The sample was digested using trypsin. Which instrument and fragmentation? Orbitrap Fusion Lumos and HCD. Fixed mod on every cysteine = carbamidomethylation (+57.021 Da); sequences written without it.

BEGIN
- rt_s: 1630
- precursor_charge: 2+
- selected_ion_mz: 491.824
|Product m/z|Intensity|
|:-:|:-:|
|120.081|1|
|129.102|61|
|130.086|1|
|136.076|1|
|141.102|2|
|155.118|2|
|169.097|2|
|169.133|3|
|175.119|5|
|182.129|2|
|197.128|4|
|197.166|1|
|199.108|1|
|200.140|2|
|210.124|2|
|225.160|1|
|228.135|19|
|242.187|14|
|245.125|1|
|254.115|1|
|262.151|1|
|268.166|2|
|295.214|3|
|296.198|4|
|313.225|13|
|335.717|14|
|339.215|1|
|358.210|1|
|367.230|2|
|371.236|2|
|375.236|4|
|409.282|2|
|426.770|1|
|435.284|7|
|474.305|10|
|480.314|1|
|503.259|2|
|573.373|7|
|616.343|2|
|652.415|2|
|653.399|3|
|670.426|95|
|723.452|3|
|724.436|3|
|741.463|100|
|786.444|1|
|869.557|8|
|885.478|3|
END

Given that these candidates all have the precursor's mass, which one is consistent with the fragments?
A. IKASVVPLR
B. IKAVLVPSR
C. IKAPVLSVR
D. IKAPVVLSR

D.

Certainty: 99%
Peak annotations:
mz,ion
141.102,internal-AP-CO
169.097,internal-AP
175.119,y1
197.128,b4-NH3++
200.140,internal-KA
225.160,b2-NH3
242.187,b2
245.125,y2-NH3
262.151,y2
268.166,internal-APV
295.214,b3-H2O
296.198,b3-NH3
313.225,b3
335.717,y6++
358.210,y3-NH3
371.236,y7++
375.236,y3
409.282,internal-PVVL
426.770,y8-NH3++
435.284,y8++
474.305,y4
573.373,y5
652.415,y6-H2O
653.399,y6-NH3
670.426,y6
723.452,y7-H2O
724.436,y7-NH3
741.463,y7
869.557,y8